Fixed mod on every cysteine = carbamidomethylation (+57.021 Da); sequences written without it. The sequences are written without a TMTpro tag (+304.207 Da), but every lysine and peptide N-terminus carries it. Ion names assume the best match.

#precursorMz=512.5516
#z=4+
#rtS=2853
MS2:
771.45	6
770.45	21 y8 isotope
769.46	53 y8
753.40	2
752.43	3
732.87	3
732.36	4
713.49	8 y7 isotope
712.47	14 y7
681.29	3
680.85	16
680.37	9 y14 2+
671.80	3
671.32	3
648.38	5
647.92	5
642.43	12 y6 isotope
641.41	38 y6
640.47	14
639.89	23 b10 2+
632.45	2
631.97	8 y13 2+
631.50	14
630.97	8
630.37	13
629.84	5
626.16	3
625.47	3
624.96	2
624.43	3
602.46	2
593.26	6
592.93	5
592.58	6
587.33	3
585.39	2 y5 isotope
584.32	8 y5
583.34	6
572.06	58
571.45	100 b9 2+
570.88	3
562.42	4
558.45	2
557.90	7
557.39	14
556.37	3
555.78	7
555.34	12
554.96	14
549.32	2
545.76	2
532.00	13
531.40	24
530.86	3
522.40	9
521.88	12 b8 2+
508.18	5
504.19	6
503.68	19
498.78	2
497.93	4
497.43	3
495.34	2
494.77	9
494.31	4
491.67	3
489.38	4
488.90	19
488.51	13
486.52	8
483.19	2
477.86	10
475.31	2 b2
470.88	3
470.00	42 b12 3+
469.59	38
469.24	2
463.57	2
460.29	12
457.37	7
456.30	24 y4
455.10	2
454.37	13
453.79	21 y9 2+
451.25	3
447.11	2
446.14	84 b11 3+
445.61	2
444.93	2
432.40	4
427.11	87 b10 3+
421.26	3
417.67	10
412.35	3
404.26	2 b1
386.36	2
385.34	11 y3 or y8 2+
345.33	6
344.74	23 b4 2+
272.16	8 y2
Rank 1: VAGRPVASVHGAGQALPR
Confidence: almost certain
PTMs: only the fixed ones | Formula: C83[13C]7H152N28[15N]2O24 | Calculated monoisotopic mass: 2046.1771 Da | Mass error: +0.1 ppm | Backbone bonds with an ion: 12 of 17 | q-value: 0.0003 | Source protein: SgaA-like protein (KY5_5982c, A0A291QGR2) | Species: Streptomyces formicae | Observed mass: 2046.177 Da | Order taken from the database: G3-R4, V6-S8, A15-L16, P17-R18

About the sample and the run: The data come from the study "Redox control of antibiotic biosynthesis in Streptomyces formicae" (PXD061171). Organism of origin: Streptomyces formicae. Sample conditions: material: whole-cell biomass; medium: SFM agar; time: 5 days growth. Proteins were cut into peptides with trypsin. Spectra from Orbitrap Eclipse, fragmentation method CID. Fragment masses are of low resolution, good to about 0.5 m/z.